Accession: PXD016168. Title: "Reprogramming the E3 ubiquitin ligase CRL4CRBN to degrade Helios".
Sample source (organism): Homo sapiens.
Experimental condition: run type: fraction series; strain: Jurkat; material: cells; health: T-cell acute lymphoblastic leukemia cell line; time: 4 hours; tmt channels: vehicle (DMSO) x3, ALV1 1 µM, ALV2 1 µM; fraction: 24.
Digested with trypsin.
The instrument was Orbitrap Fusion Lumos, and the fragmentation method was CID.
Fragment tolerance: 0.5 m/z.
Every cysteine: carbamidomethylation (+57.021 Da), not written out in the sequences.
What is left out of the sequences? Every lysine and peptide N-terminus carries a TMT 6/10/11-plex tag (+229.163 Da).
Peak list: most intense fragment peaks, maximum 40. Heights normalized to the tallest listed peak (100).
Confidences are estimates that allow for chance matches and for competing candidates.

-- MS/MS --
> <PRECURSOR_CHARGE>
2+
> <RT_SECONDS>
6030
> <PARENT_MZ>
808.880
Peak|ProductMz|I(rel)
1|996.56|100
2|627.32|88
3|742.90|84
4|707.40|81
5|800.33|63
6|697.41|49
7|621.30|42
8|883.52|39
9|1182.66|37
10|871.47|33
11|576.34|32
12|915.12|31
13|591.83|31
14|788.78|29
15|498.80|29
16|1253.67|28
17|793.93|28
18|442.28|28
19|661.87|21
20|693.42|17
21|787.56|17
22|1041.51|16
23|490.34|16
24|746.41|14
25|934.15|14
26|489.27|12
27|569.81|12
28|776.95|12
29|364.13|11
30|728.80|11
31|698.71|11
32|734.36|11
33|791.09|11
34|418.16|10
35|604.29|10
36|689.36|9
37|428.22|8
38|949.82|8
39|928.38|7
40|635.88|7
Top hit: ACDLGHIWACAN (confidence 99%)
Molecular formula: C66[13C]4H106N19[15N]O20S2 | Calculated mass: 1615.7438 Da | Organism: Homo sapiens
Peak assignments: 364.13 y3; 621.30 y5; 734.36 y6; 871.47 y7; 928.38 y8; 1041.51 y9; 576.34 b3; 689.36 b4; 746.41 b5; 883.52 b6; 442.28 b6 2+; 996.56 b7; 498.80 b7 2+; 1182.66 b8; 591.83 b8 2+; 1253.67 b9; 627.32 b9 2+; 707.40 b10 2+; 742.90 b11 2+; 418.16 y4-NH3; 604.29 y5-NH3; 569.81 y10-H2O 2+; 800.33 prec-H2O 2+